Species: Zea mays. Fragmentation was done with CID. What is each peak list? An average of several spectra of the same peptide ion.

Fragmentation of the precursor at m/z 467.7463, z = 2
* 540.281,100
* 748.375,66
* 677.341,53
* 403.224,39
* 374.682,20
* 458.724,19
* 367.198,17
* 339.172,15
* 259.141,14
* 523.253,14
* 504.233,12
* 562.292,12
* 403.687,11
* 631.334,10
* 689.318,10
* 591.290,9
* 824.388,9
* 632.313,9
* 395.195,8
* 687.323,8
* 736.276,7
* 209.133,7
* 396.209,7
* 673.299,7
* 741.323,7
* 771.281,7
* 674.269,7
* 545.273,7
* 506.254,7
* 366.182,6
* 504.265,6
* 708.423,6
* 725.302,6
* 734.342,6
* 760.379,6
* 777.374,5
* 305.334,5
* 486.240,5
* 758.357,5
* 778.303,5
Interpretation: SVAHHVER (99%)
Molecular formula: C39H63N15O12
Calculated mass: 933.4781 Da
Matched intensity: 65%
Residues whose order the peaks leave open: S1-V2
Annotation: 540.281 (y4), 748.375 (y6), 677.341 (y5), 403.224 (y3), 374.682 (y6 2+), 458.724 (parent-H2O 2+), 367.198 (a4), 339.172 (y5 2+), 523.253 (y4-NH3), 631.334 (b6), 395.195 (b4), 366.182 (y6-NH3 2+), 760.379 (b7)